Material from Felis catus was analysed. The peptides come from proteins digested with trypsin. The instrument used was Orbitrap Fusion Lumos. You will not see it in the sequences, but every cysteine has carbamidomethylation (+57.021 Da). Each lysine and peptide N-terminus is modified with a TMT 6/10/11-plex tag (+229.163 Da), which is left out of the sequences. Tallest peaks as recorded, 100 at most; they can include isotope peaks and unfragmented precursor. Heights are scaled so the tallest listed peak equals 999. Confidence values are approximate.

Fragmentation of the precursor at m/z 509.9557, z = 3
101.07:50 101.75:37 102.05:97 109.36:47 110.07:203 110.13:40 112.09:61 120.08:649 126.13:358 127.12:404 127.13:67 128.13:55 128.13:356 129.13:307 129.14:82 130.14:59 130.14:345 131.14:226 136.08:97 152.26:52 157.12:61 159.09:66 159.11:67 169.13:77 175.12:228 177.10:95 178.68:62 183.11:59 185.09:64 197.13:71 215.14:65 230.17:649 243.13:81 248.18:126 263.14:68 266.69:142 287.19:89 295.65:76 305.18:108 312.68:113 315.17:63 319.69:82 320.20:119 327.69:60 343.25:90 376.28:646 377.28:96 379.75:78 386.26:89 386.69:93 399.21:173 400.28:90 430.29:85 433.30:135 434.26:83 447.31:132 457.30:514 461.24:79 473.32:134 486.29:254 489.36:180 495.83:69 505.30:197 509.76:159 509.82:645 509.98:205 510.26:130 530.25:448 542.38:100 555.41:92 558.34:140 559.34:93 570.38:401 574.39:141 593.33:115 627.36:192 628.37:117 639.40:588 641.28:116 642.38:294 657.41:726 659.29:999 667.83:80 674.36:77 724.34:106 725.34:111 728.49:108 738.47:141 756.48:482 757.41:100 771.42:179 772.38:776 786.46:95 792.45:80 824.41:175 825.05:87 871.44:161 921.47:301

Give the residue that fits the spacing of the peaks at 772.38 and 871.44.
The gap amounts to 99.06; the matching residue is valine (V) at residue mass 99.07.

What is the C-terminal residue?
Arginine (R)

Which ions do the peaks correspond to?
175.12 → y(1)
399.21 → y(3)
530.25 → y(4)
659.29 → y(5)
772.38 → y(6)
386.69 → y(6)(2+)
871.44 → y(7)
287.19 → b(1)
400.28 → b(2)
457.30 → b(3)
570.38 → b(4)
657.41 → b(5)
756.48 → b(6)
641.28 → y(5)-H2O
639.40 → b(5)-H2O
738.47 → b(6)-H2O
542.38 → a(4)
728.49 → a(6)
215.14 → int. LE-CO
243.13 → int. LE
102.05 → E immonium
110.07 → H immonium
112.09 → R-NH3 immonium
230.17 → intact tag
126.13 → reporter
127.12 → reporter
127.13 → reporter
128.13 → reporter
128.13 → reporter
129.13 → reporter
129.14 → reporter
130.14 → reporter
130.14 → reporter
131.14 → reporter

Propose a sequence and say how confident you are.
GIGISVLEMSHR
Confidence: very high, 99%
Could also be: none in contention

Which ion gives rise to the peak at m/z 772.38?
m/z 772.38 is identified as y(6), representing the last 6 residues (LEMSHR), charge 1+.